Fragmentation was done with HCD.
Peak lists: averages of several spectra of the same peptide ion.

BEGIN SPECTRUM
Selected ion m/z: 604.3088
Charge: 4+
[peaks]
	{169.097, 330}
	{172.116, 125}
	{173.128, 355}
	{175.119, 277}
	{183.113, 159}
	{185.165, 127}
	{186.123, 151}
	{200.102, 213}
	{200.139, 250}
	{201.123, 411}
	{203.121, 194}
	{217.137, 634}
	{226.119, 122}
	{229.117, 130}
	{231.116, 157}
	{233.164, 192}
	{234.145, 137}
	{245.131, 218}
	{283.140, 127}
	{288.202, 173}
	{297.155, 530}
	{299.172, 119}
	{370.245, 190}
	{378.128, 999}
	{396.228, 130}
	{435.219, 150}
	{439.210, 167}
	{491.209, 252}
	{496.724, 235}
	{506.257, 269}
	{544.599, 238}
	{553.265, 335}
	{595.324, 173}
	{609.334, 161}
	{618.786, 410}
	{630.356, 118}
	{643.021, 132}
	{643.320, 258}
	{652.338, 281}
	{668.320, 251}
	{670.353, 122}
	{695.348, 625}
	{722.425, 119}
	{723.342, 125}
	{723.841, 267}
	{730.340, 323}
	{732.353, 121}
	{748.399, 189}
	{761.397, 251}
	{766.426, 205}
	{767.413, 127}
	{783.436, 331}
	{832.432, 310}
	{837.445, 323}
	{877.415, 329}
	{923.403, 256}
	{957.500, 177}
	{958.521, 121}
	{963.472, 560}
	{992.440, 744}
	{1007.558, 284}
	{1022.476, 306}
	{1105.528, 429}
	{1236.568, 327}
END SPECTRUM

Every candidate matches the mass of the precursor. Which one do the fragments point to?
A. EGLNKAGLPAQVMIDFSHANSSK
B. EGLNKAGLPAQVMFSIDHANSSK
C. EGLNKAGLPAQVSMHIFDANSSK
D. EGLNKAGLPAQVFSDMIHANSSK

Which one? A, EGLNKAGLPAQVMIDFSHANSSK. Count the b and y ions that match: 18 for A, 13 for B, 11 for C and 11 for D.

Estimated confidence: 99%
Fragment annotation: 992.440 y9 | 297.155 internal-PAQ | 1105.528 y10 | 618.786 y11++ | 553.265 y10++ | 783.436 b8 | 877.415 y8 | 1236.568 y11 | 730.340 y7 | 652.338 b7-H2O | 506.257 y5 | 723.841 y13-NH3++ | 643.320 y6 | 668.320 y12++ | 544.599 y15+++ | 496.724 y9++ | 370.245 internal-KAGL | 595.324 b6-H2O | 439.210 y8++ | 435.219 y4 | 234.145 y2 | 396.228 internal-PAQV | 723.342 y13-H2O++ | 670.353 b7 | 732.353 y13++ | 299.172 internal-AQV